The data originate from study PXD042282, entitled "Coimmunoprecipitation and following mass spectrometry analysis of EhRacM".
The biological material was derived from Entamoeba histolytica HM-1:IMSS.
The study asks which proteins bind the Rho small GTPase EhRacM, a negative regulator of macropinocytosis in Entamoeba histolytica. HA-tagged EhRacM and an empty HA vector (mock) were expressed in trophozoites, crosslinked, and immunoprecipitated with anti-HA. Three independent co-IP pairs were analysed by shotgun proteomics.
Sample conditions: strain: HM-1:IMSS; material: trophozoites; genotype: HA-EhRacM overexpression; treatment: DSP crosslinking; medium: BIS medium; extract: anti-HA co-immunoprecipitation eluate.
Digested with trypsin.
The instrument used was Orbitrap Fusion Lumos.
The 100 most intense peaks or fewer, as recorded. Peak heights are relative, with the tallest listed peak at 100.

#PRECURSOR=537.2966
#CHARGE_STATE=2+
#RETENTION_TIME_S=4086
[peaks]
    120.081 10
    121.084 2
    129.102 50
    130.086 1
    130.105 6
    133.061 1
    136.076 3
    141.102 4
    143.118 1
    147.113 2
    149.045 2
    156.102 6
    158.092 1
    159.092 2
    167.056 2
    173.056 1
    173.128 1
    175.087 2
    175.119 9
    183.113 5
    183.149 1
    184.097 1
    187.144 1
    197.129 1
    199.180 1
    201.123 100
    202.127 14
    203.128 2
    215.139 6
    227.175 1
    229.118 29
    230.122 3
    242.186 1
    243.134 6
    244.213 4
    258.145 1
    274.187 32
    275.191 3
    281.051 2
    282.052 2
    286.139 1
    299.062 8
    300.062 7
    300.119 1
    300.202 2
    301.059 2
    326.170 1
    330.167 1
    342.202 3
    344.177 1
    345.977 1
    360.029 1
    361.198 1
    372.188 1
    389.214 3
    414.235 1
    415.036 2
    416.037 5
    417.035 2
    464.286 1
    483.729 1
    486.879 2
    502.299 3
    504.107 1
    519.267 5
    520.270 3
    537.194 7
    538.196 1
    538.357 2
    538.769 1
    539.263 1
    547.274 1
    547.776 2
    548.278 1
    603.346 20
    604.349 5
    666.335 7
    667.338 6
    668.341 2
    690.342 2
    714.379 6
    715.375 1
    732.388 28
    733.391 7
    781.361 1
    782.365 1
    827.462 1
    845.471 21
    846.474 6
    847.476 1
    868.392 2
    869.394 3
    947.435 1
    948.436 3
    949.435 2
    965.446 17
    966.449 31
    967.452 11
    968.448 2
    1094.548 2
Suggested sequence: DLLETIDVR
Certainty: 99%
Intensity explained: 54% | Bond coverage: 7 of 8 | Taxon: Entamoeba histolytica | Order not fixed by the main ion series: D1-L2
Peak labels: 158.092: y_1-NH3 | 175.119: y_1 | 187.144: TI-CO internal | 197.129: TI-H2O internal | 199.180: LL-CO internal | 201.123: a_2 | 202.127: a_2 iso1 | 203.128: a_2 iso2 | 215.139: TI internal | 227.175: LL internal | 229.118: b_2 | 230.122: b_2 iso1 | 243.134: LE internal | 274.187: y_2 | 275.191: y_2 iso1 | 330.167: TID internal | 342.202: b_3 | 372.188: y_3-NH3 | 389.214: y_3 | 414.235: y_7-H2O^2 | 502.299: y_4 | 603.346: y_5 | 604.349: y_5 iso1 | 714.379: y_6-H2O | 715.375: y_6-H2O iso1 | 732.388: y_6 | 733.391: y_6 iso1 | 827.462: y_7-H2O | 845.471: y_7 | 846.474: y_7 iso1 | 847.476: y_7 iso2
Probably co-isolated: DIDGLKPSDFGTWR [z=3] - 361.198: y_2 | 519.267: y_4 | 666.335: y_5 | 781.361: y_6 | 868.392: y_7 | 965.446: y_8